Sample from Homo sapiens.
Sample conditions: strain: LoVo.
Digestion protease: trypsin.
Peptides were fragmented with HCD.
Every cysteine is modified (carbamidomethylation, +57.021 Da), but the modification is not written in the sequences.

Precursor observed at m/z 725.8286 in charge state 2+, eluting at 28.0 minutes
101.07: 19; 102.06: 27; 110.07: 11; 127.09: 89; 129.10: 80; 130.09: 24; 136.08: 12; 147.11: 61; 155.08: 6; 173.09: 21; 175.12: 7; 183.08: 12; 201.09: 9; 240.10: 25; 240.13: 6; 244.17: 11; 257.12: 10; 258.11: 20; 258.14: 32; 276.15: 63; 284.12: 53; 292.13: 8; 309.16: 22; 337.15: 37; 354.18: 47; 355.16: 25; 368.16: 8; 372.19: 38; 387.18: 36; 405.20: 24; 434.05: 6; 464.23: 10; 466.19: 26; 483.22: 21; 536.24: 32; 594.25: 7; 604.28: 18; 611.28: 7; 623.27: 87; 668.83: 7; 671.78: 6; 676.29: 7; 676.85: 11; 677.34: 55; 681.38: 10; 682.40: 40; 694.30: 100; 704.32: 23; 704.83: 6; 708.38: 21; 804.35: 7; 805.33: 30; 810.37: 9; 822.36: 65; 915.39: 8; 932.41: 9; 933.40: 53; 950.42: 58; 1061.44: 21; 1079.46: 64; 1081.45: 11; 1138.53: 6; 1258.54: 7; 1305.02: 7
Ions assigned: 147.11 [y1], 276.15 [y2], 405.20 [y3], 536.24 [y4], 623.27 [y5], 694.30 [y6], 822.36 [y7], 950.42 [y8], 1079.46 [y9], 604.28 [y10(2+)], 372.19 [b3], 129.10 [y1-H2O], 130.09 [y1-NH3], 258.14 [y2-H2O], 387.18 [y3-H2O], 676.29 [y6-H2O], 804.35 [y7-H2O], 805.33 [y7-NH3], 932.41 [y8-H2O], 933.40 [y8-NH3], 1061.44 [y9-H2O], 354.18 [b3-H2O], 355.16 [b3-NH3], 483.22 [b4-H2O], 611.28 [b5-H2O], 810.37 [b7-H2O], 240.10 [int EQ-H2O], 257.12 [int QQ], 258.11 [int EQ], 101.07 [immonium Q], 102.06 [immonium E]
Assignment: (carb)-EAKEQQASMEEK
Certainty: 99%
Mods: carbamylation on the N-terminus
Precursor mass error: +1.4 ppm
Intensity explained: 66%
From protein: Nucleoprotein TPR (TPR, P12270)
Residues the ladder does not order: E1-A2